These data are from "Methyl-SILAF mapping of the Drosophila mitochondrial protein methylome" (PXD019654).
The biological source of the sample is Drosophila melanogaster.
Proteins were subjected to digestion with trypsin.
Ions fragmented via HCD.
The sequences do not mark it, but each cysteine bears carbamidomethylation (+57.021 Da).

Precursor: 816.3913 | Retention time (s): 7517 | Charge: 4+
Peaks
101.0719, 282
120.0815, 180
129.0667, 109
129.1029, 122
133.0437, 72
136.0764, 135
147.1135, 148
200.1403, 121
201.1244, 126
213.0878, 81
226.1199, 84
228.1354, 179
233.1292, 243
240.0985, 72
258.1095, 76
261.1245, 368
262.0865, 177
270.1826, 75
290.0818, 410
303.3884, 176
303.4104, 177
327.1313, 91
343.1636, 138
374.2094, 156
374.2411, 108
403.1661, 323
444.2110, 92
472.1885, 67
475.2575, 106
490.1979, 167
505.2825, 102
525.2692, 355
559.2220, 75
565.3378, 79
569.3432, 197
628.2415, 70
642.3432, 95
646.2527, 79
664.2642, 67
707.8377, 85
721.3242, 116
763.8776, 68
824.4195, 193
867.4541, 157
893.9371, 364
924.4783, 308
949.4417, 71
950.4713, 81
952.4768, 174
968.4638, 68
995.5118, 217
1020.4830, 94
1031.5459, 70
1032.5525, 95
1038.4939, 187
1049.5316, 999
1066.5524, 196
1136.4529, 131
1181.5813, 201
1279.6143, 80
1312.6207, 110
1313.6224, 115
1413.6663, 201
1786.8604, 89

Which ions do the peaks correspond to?
101.07 (immonium Q); 129.07 (internal AG); 129.10 (y1-H2O); 133.04 (a1); 136.08 (immonium Y); 147.11 (y1); 200.14 (internal IN-CO); 201.12 (internal LS); 226.12 (internal PQ); 228.14 (internal IN); 233.13 (internal PY-CO); 258.11 (internal DAA); 261.12 (internal PY); 262.09 (a2); 290.08 (b2); 343.16 (internal DIN); 374.21 (internal LPY); 374.24 (y3); 403.17 (b3); 444.21 (internal TDIN); 472.19 (b4-H2O); 475.26 (internal PYLT); 490.20 (b4); 505.28 (y4); 525.27 (y10-NH3++); 559.22 (b5-H2O); 642.34 (y5); 646.25 (b6-H2O); 664.26 (b6); 721.32 (internal PYLTMD); 763.88 (y14++); 867.45 (y7); 893.94 (y16++); 924.48 (y8); 950.47 (y17++); 995.51 (y9); 1049.53 (y10-NH3); 1066.55 (y10); 1136.45 (b10); 1181.58 (y11); 1312.62 (y12); 1313.62 (y12 isotope); 1413.67 (y13); 1786.86 (y16)

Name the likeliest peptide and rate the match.
1. CELSSSQQTDINLPYLTMDAAGPQHMNLK	very high

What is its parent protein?
Heat shock 70 kDa protein cognate 5 (Hsc70-5, P29845), residues 317 to 345.

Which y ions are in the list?
y1, y3, y4, y5, y7, y8, y9, y10, y11, y12, y13, y14, y16 and y17.

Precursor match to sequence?
Theoretical m/z = 816.3849, thus error = +7.9 ppm.